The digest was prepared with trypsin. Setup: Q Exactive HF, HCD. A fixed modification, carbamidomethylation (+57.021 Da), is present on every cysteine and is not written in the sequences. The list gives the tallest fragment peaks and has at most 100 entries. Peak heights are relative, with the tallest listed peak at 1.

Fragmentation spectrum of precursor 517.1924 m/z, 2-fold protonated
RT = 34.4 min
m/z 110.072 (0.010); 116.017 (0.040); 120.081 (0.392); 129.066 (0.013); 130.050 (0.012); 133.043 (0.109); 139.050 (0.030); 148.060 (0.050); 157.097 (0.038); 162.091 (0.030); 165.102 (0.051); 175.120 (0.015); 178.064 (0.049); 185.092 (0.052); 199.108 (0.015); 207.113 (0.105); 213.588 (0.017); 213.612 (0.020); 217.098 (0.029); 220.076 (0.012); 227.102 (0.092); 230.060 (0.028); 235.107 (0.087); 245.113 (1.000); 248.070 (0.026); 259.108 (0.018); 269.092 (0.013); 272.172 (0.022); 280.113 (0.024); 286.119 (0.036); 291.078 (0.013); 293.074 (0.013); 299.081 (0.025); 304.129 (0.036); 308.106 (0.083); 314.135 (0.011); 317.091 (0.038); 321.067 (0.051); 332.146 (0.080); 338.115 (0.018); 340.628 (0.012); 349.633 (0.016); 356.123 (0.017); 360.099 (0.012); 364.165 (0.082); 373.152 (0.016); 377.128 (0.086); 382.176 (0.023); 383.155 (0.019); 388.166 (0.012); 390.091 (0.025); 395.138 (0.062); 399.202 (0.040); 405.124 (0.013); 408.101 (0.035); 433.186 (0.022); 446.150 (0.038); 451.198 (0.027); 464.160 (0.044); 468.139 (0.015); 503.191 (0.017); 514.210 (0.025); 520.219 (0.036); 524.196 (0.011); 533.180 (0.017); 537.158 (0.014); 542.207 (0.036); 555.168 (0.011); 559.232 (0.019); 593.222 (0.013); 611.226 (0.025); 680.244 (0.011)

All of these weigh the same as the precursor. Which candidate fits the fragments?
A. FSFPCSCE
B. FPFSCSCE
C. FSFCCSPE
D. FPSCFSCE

(C)

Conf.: high
Assignments:
mz,ion
120.081,immonium F
130.050,y1-18
133.043,immonium C(cam)
148.060,y1
157.097,SP-28 internal
185.092,SP internal
207.113,a2
217.098,b2-18
220.076,CS-28 internal
227.102,y2-18
230.060,CS-18 internal
235.107,b2
245.113,y2
248.070,CS internal
280.113,FC-28 internal
293.074,CC-28 internal
308.106,FC internal
314.135,y3-18
321.067,CC internal
332.146,y3
364.165,b3-18
377.128,SFC-18 internal
382.176,b3
390.091,CCS-18 internal
395.138,SFC internal
408.101,CCS internal
468.139,FCC internal
514.210,a4
524.196,b4-18
542.207,b4
555.168,SFCC internal